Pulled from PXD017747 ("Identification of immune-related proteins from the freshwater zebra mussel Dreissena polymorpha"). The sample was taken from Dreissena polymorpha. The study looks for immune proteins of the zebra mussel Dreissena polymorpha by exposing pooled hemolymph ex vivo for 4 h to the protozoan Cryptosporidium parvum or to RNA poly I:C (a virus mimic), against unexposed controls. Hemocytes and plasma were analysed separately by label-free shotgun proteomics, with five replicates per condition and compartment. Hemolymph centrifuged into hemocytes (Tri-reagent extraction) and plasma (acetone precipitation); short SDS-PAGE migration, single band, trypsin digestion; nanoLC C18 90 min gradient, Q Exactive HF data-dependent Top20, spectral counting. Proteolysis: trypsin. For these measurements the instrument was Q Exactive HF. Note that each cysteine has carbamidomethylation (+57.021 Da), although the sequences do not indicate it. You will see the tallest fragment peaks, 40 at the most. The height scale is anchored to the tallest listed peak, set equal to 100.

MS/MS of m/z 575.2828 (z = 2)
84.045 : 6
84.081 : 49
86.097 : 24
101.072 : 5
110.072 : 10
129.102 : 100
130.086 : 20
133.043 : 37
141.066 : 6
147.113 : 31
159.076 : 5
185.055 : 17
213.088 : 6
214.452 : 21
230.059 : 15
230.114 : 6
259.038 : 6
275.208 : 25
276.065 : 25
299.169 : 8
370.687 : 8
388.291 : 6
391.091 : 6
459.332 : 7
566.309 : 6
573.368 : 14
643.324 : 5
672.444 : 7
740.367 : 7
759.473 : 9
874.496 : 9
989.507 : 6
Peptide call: CDDSVNALKK (near certain, 99%)
Modifications: only the fixed ones
Mass error: +1.3 ppm
Matched intensity: 74%
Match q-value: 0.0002
Species: Dreissena polymorpha
Precursor neutral mass: 1148.551 Da
Ion assignments:
y1-H2O: 129.102
K-NH3 immonium: 84.081
a1: 133.043
y1: 147.113
b2: 276.065
y2: 275.208
L/I immonium: 86.097
y1-NH3: 130.086
y5: 573.368
y7: 759.473
y8: 874.496
internal NAL: 299.169
y6: 672.444
y4: 459.332
y3: 388.291
b3: 391.091